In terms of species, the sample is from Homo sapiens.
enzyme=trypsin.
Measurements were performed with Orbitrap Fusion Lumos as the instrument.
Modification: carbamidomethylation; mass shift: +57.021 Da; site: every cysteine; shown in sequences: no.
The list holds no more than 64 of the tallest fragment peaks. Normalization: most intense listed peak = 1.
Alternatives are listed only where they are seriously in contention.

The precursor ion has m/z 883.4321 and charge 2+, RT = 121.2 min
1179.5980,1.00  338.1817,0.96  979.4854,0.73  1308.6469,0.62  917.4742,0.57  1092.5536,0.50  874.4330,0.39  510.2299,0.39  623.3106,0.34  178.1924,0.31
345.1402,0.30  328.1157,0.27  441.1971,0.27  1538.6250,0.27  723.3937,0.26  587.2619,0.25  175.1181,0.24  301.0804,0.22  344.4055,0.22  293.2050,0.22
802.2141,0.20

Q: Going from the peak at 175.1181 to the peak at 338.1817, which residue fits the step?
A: The match is tyrosine (Y): gap 163.0636, residue mass 163.0633.

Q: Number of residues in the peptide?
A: Peptide length = 15 residues.

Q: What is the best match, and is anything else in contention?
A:
1. QSELESIQEVLGDYR, 0.99

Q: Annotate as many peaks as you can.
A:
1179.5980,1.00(y10+)  338.1817,0.96(y2+)  979.4854,0.73(y8+)  1308.6469,0.62(y11+)  917.4742,0.57(?)  1092.5536,0.50(y9+)  874.4330,0.39(p-H2O++)  510.2299,0.39(y4+)  623.3106,0.34(y5+)  178.1924,0.31(?)
345.1402,0.30(b3+)  328.1157,0.27(b3-NH3+)  441.1971,0.27(b4-NH3+)  1538.6250,0.27(?)  723.3937,0.26(?)  587.2619,0.25(b5+)  175.1181,0.24(y1+)  301.0804,0.22(?)  344.4055,0.22(?)  293.2050,0.22(?)
802.2141,0.20(?)

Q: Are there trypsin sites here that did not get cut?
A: Count: 0.

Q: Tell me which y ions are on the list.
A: y1, y2, y4, y5, y8, y9, y10 and y11.